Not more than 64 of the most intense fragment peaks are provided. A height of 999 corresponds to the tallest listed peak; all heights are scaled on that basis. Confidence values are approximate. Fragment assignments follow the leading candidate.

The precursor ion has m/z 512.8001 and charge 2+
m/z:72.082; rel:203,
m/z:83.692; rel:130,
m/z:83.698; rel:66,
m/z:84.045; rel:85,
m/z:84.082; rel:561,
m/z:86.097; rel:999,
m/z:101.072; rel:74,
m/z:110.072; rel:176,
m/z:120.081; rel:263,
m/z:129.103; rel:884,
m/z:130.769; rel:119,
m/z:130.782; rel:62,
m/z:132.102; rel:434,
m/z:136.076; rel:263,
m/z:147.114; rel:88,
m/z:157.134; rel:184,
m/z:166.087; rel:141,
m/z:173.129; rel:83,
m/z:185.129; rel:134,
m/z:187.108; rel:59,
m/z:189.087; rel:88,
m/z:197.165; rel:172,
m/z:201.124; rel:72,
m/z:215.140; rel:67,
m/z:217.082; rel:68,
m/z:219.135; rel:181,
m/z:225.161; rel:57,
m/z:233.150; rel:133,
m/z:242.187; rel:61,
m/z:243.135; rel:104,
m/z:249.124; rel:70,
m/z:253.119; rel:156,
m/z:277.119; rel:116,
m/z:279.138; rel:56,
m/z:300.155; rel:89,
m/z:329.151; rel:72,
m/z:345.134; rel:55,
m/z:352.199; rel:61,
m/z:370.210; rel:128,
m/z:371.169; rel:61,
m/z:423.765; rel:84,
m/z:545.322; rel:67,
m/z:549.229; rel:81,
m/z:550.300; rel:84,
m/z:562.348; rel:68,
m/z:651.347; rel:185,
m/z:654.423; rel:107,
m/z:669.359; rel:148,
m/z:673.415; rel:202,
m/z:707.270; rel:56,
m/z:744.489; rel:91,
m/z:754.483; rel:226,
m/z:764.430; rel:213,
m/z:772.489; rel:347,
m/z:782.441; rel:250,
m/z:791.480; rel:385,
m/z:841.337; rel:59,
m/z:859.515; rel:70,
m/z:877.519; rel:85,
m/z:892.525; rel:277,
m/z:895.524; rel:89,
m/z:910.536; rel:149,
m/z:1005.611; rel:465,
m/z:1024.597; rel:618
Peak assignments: 166.087 = y1, 253.119 = y2, 877.519 = y8, 545.322 = b5, 673.415 = b6, 772.489 = b7, 859.515 = b8, 754.483 = b7-18, 744.489 = a7, 1024.597 = p, 72.082 = imm. V, 84.082 = imm. K-17, 86.097 = imm. L/I, 120.081 = imm. F
Call: FRAGLKVSF
Confidence: moderate, 65%
Other possibilities: AFRVAKVSF - very weak, 30%
Measured neutral mass: 1023.586 Da

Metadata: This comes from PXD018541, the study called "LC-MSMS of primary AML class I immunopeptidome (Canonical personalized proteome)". Source organism: Homo sapiens. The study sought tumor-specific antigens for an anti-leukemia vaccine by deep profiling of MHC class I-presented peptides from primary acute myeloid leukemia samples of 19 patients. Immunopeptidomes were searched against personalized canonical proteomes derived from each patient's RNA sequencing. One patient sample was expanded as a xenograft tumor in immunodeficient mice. Recorded for this sample: material: xenograft tumor from NSG mouse; clinical group: acute myeloid leukemia; extract: MHC class I peptides. Enzyme field: none; sample not digested. MS used: Q Exactive HF.